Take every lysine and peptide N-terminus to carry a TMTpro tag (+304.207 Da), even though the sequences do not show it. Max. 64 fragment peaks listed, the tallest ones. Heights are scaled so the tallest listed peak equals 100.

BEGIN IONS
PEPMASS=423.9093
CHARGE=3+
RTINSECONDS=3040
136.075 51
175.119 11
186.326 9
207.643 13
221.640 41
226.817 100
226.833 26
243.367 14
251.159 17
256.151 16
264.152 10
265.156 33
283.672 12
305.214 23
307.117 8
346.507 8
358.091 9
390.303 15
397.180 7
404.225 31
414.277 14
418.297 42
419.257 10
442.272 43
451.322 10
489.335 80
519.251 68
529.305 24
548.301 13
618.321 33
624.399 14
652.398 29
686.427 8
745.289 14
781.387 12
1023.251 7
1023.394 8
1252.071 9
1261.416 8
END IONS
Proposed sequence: IAYVDQTR [0.99]
Calculated monoisotopic mass: 1268.7049 Da
Matched intensity: 45%
Protein match: Energy-dependent translational throttle protein EttA (ettA, Q6MNC7)
Position in protein: 392-399
Taxon: Bdellovibrio bacteriovorus
Order not fixed by the main ion series: Q6-T7
Interpreted peaks:
175.119 → y1 +R
404.225 → y3 +QT
519.251 → y4 +D
618.321 → y5 +V
781.387 → y6 +Y
418.297 → b1 +I
489.335 → b2 +A
652.398 → b3 +Y
390.303 → a1
624.399 → a3
136.075 → imm(Y)
305.214 → cleaved tag

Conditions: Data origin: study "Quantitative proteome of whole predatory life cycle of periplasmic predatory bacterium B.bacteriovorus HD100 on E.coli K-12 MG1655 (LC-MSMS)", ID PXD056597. Organism(s): Bdellovibrio bacteriovorus HD100. Enzyme: trypsin. Spectra from Orbitrap Fusion Lumos.